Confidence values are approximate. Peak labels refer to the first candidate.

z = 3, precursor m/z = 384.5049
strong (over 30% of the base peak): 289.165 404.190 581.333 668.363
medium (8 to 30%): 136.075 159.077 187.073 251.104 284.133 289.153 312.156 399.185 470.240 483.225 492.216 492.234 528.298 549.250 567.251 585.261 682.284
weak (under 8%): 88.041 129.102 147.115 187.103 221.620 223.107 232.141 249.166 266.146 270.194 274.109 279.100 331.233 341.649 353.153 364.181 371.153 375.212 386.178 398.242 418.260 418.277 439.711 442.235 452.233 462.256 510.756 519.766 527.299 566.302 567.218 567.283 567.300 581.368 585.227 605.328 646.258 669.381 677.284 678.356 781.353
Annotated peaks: y2 at 232.14, y3 at 289.17, y4 at 404.19, y5 at 567.25, y5^2+ at 284.13, y6 at 682.28, y6^2+ at 341.65, y7 at 781.35, y8^2+ at 439.71, y9^2+ at 483.23, b2 at 187.07, b3 at 274.11, b4 at 371.15, b6 at 585.26, y4-H2O at 386.18, y5-H2O at 549.25, b4-H2O at 353.15, a2 at 159.08, int(DY-CO) at 251.10, int(DY) at 279.10, int(PVD) at 312.16, imm D at 88.04, imm Y at 136.08
Top hit: GESPVDYDGGR - confident, 99%
Modifications: none | Calculated monoisotopic mass: 1150.4891 Da | Precursor error: +3.3 ppm | Matched intensity: 49% | Cleavages seen: 8 of 10 | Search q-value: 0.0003 | From protein: Protein disulfide-isomerase A6 (PDIA6, Q15084) | Location: 246-256 | Measured neutral mass: 1150.493 Da

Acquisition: Sample organism: Homo sapiens. The protease here was trypsin. Which instrument? TripleTOF 5600.